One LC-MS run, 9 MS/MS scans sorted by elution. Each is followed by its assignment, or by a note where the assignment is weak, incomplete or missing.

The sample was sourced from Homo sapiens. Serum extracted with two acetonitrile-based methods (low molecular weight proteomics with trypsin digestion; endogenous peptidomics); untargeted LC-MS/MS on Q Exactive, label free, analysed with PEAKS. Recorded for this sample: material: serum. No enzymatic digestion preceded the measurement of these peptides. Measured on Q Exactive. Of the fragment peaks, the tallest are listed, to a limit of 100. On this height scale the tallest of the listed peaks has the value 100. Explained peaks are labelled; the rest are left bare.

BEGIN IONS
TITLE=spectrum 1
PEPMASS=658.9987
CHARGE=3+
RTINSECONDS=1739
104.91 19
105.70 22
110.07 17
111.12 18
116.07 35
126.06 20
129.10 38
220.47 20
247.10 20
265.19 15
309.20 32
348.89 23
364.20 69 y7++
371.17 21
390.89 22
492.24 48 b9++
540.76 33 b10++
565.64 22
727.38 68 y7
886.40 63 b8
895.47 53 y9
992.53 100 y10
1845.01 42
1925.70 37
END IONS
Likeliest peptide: PFRPGDSEPPPAPGAQRAQ (weak)

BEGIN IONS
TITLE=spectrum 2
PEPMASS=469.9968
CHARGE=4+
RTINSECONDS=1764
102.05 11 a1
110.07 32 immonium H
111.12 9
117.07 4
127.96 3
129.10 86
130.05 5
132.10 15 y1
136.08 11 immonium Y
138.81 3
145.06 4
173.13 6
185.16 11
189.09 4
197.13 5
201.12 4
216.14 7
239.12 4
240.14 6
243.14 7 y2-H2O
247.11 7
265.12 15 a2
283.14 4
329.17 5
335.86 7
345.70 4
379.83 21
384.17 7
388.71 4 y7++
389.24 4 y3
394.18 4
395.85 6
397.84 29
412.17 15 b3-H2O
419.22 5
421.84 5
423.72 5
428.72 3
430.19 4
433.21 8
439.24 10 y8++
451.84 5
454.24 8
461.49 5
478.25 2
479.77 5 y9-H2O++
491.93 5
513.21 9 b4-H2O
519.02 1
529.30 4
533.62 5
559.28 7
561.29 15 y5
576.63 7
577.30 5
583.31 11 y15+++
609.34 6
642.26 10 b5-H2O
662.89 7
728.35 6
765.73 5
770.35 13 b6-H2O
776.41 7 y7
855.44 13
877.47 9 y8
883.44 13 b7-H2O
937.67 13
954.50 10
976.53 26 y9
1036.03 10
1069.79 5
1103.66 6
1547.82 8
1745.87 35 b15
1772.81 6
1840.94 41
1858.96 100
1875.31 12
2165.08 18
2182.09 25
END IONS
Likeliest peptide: EYHTEKLVTSKGDKEL (strong)
Explained intensity: 31%; Stretches of unproven order: Y2-L7, S10-K11, G12-D13, K14-E15

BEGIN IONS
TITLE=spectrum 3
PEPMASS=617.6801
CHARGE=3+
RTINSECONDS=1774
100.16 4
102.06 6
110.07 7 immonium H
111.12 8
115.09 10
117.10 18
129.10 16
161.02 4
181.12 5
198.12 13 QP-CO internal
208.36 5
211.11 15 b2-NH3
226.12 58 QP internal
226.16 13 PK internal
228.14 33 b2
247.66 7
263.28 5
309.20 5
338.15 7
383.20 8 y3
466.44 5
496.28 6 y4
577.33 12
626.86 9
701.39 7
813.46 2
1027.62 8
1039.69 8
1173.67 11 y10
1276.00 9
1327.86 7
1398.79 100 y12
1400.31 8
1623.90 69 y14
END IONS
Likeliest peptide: VQPQPQPKPQVQLHVQ (strong)
Explained intensity: 66%; Stretches of unproven order: V1-Q2, P3-Q4, P5-Q6, P7-Q12, H14-Q16

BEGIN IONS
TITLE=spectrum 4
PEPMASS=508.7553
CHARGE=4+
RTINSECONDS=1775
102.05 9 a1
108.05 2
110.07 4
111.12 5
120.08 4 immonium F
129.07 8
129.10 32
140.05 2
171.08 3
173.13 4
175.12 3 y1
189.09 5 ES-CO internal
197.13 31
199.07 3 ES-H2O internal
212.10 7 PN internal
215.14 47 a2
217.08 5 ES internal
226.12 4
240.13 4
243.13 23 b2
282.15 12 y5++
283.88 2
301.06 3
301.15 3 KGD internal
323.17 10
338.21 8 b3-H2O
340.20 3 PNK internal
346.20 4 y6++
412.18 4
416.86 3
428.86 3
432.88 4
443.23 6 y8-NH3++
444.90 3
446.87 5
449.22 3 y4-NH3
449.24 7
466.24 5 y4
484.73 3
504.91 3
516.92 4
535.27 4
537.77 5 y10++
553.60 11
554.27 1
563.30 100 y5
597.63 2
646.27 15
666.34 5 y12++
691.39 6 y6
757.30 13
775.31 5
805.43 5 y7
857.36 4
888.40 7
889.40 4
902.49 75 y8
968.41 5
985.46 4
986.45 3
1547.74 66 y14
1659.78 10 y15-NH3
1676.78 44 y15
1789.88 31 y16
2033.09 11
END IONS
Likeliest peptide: EILESEEKGDPNKPSGFR (very strong)
Explained intensity: 67%; Stretches of unproven order: E1-I2, S5-E6, E7-K8, G9-D10, S15-F17

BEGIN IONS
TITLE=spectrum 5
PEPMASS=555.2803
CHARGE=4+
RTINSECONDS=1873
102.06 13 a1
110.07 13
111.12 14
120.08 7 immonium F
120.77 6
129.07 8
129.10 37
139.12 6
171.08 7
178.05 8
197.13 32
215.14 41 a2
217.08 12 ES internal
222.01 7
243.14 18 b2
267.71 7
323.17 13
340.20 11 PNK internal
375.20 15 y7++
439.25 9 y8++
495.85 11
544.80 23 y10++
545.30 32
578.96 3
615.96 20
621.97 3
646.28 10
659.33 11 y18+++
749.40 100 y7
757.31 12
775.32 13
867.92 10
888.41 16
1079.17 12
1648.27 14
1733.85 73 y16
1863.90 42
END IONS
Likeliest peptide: EILESEEKGDPNKPSGFRSV (strong)
Explained intensity: 48%; Stretches of unproven order: E1-I2, L3-E4, S5-D10, P11-N12, P14-V20

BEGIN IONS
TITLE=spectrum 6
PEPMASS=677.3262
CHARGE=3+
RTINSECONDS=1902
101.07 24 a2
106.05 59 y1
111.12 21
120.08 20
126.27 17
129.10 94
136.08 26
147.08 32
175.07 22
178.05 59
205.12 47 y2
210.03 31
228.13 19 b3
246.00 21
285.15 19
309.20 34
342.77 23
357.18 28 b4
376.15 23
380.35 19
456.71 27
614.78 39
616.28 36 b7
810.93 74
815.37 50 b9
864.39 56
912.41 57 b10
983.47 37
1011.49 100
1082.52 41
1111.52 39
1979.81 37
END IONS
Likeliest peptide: AGVEMAGQAPSQEDRAQVVS (strong)
Explained intensity: 26%; Stretches of unproven order: A1-V3, M5-G7, Q8-A9, S11-V18

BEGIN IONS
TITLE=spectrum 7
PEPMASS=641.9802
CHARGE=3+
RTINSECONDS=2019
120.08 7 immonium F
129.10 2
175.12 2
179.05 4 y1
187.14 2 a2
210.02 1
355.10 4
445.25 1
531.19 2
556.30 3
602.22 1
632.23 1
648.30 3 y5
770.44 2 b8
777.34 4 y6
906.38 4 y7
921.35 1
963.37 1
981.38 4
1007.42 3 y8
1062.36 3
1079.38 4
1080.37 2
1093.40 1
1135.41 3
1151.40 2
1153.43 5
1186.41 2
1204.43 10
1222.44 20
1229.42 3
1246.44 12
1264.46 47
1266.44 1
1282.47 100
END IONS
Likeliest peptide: TIKALDGAFTEENRAQC[Carbamidomethyl] (strong)
Explained intensity: 11%; Stretches of unproven order: T1-A8, N13-Q16

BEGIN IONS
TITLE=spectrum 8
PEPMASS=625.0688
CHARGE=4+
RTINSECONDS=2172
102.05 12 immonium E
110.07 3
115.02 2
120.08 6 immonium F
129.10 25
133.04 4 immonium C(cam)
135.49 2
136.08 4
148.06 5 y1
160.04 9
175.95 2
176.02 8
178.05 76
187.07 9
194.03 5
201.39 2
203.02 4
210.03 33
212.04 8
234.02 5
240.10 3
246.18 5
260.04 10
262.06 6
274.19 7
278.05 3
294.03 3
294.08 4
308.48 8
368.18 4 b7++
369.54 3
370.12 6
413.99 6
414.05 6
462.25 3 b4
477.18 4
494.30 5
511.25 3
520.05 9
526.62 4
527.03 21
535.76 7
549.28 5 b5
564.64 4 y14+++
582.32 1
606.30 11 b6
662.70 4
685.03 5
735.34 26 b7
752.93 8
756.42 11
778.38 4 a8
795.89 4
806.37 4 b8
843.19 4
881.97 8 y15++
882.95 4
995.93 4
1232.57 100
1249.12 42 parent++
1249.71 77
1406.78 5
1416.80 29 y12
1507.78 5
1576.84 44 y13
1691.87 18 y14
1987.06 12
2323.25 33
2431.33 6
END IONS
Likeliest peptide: RTFGSGEADC[Carbamidomethyl]GLRPLFEKKSLE (strong)
Explained intensity: 27%; Stretches of unproven order: R1-G4, G11-L21

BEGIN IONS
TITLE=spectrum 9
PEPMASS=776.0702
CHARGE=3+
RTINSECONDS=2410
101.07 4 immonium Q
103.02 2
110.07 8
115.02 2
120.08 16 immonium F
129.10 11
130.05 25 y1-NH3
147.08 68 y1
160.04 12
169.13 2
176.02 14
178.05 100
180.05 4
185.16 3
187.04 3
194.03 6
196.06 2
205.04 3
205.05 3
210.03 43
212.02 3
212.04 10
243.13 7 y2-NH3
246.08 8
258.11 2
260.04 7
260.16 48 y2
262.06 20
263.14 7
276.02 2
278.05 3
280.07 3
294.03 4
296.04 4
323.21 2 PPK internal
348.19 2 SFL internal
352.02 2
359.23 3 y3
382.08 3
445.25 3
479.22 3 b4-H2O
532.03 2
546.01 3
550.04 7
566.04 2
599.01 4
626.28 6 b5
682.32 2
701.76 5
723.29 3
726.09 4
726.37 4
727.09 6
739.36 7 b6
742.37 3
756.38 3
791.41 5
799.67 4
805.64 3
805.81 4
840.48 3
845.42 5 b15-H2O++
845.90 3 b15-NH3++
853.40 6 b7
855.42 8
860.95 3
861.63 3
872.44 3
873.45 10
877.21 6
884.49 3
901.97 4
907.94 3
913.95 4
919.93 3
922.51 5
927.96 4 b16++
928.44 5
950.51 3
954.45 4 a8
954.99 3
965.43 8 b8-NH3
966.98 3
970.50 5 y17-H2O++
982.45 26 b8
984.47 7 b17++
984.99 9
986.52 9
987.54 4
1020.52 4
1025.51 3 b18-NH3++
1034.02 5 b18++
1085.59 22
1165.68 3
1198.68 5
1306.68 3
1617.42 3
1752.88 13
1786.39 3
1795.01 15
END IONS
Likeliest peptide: [Gln->pyro-Glu]-QEKQELNEPPKQSTSFLVLQ (strong)
Explained intensity: 34%; Stretches of unproven order: Q1-E5, P9-F16